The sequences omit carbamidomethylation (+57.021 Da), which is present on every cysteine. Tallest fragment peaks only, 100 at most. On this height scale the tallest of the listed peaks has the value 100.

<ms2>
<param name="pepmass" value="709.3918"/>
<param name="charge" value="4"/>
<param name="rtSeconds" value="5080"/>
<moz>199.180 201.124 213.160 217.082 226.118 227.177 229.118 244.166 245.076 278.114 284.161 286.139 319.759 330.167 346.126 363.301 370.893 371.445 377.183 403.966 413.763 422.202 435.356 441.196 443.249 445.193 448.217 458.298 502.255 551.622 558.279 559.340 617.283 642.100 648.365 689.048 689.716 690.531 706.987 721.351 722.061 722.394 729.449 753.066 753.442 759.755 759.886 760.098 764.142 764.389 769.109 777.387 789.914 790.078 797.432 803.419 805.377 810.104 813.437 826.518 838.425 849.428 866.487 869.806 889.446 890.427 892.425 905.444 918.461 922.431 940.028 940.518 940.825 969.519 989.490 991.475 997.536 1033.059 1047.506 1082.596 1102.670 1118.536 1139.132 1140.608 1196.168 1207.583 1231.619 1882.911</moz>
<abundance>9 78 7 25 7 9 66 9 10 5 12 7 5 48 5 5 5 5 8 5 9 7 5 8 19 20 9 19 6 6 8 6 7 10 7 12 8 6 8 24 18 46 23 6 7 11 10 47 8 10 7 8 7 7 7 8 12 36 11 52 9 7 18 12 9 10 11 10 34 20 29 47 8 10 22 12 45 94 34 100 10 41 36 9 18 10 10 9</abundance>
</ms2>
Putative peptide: VETDIIVADFSSGREIYLPIREALK
Chance of being right: 99%
Precursor error: +5.5 ppm
From protein: Inactive hydroxysteroid dehydrogenase-like protein 1 (HSDL1, Q3SXM5)
Species: Homo sapiens
Order taken from the database: V1-E2, S11-I16, Y17-L18, I20-K25
Fragment matches:
y6	729.449
y7 +P	826.518
y7^2+	413.763
y9 +YL	1102.670
y15^2+	866.487
y16^2+ +F	940.028
y17^2+ +D	997.536
y18^2+ +A	1033.059
y18^3+	689.048
y19^2+ +V	1082.596
y19^3+	722.061
y20^2+ +I	1139.132
y20^3+	759.755
b2 +VE	229.118
b3 +T	330.167
b4 +D	445.193
b5 +I	558.279
y4-NH3	443.249
a2	201.124
int. II-CO	199.180
int. IV	213.160
int. TD	217.082
int. II	227.177
int. VAD	286.139
int. ETD	346.126

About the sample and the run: Biological source: Homo sapiens. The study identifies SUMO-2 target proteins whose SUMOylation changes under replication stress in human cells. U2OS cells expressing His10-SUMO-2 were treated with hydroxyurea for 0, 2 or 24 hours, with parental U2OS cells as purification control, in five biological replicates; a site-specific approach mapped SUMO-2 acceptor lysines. Sample conditions: strain: U2OS; treatment: hydroxyurea; time: 2 h; extract: His10-SUMO-2 conjugate purification (denaturing). The peptides come from proteins digested with trypsin. Fragment ions were generated by HCD.